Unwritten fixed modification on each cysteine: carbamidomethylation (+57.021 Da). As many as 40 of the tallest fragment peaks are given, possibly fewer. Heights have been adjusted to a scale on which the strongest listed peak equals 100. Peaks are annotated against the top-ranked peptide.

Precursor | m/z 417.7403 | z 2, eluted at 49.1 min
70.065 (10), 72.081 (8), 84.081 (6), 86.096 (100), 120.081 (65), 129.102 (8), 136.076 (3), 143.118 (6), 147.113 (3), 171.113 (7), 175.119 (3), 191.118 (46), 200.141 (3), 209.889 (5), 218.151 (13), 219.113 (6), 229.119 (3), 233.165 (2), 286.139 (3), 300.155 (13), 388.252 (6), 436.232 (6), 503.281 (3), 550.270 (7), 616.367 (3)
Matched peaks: {"immonium V": 72.081, "immonium K-NH3": 84.081, "immonium L/I": 86.096, "immonium F": 120.081, "y1-H2O": 129.102, "AV-CO internal": 143.118, "y1": 147.113, "AV internal": 171.113, "a2": 191.118, "y2-H2O": 200.141, "y2": 218.151, "b2": 219.113, "LD internal": 229.119, "DAV internal": 286.139, "LDA internal": 300.155, "y4": 388.252, "y5": 503.281, "y6": 616.367}
Hits: {"AFLDAVAK": "99%"}
Matched intensity: 89%
Bonds covered: 5 of 7
Residues the ladder does not order: A1-F2, A5-V6

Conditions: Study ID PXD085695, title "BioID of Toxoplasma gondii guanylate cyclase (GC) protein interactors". The sample derives from Toxoplasma gondii RH. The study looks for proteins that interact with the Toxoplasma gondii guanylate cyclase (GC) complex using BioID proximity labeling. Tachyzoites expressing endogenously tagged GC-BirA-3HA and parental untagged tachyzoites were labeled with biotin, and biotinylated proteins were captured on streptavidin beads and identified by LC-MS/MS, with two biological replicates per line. Conditions of this sample: strain: RH; material: tachyzoites (purified from human foreskin fibroblasts); treatment: biotin 160 µM; time: 18 h; medium: D10 medium on human foreskin fibroblasts; extract: streptavidin pull-down of biotinylated proteins, on-bead trypsin digest. The proteins had been digested by trypsin. Mass spectrometer used: Q Exactive.